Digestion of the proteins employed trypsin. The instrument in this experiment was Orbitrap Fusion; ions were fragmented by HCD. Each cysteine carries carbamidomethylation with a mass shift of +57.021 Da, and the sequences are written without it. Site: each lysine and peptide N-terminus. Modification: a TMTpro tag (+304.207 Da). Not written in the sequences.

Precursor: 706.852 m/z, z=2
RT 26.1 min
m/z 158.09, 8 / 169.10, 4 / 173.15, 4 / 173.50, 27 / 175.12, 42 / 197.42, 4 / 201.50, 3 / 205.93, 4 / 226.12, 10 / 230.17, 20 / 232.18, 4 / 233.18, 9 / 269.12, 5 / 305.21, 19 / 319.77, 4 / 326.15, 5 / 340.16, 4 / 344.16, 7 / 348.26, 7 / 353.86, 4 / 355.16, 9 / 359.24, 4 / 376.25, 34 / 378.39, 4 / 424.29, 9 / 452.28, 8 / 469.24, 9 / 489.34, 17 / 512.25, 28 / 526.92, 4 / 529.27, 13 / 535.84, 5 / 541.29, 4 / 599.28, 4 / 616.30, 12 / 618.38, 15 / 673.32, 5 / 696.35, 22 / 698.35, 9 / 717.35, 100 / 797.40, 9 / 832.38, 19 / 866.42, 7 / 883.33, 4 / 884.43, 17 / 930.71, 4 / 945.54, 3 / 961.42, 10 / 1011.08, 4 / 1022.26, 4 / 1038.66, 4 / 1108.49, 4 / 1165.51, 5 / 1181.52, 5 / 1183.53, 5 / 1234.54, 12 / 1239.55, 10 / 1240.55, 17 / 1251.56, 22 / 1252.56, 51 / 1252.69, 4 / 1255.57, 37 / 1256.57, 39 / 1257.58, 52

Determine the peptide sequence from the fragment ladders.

The 2+ precursor at m/z 706.852 corresponds to a neutral mass of 1411.689 Da.

We read the y series from the C-terminus, starting from water plus a proton (19.018):
y1 175.12: +156.10 = R
y? 529.27: +354.15 = a gap, not read here
y? 616.30: +87.03 = S
y? 717.35: +101.05 = T
y? 832.38: +115.03 = D
y? 961.42: +129.04 = E
The gap from the last y ion to the whole peptide (MH+) is 451.28, which corresponds to F with the terminal +304.21

b series, read from the N-terminus, starting from a proton (1.007):
b1 452.28: +451.27 = F with the terminal +304.21
b3 696.35: +244.07 = a gap that could be D + E, or M(+15.99) + P
b4 797.40: +101.05 = T
b5 884.43: +87.03 = S

So far the sequence reads FEDTS(354.15 Da)R, with masses in place of the unread parts.

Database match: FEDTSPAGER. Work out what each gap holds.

PAGE weighs 354.154, for the gap of 354.15.
The peptide's calculated mass is 1411.690 Da.

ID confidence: 99%
Explained peaks: {"717.35": "y7", "175.12": "y1", "512.25": "y5-NH3", "696.35": "b3", "305.21": "tag ion", "832.38": "y8", "884.43": "b5", "529.27": "y5", "616.30": "y6", "961.42": "y9", "226.12": "PAG internal", "424.29": "a1", "797.40": "b4", "355.16": "PAGE internal", "158.09": "y1-NH3", "452.28": "b1", "866.42": "b5-H2O", "344.16": "y3-NH3", "599.28": "y6-NH3"}